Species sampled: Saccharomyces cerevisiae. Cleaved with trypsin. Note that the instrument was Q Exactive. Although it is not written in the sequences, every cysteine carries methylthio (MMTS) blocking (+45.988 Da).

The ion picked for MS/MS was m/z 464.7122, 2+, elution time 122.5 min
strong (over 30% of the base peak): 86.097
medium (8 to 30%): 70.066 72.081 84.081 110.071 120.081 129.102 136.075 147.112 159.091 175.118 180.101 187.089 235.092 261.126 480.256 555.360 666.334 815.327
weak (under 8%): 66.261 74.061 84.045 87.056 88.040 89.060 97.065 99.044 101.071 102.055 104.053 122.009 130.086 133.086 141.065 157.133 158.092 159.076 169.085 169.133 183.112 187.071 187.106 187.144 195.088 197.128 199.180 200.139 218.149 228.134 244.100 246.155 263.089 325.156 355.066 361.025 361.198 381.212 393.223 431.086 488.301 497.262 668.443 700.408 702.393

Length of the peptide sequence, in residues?
A total of 7 residues.

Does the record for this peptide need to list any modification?
Nope.

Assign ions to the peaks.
{"175.118": "y1", "246.155": "y2", "393.223": "y3", "480.256": "y4", "666.334": "y5", "815.327": "y6", "263.089": "b2", "158.092": "y1-NH3", "325.156": "y5-NH3^2", "235.092": "a2", "86.097": "L/I immonium", "120.081": "F immonium", "159.091": "W immonium"}

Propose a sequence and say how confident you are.
LCWSFAR (0.99)

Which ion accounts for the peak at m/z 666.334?
The peak at m/z 666.334 comes from y5, that is, the last 5 residues (WSFAR), charge 1+.

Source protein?
Choline transporter (HNM1, P19807), residues 370 to 376.

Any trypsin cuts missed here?
It has none.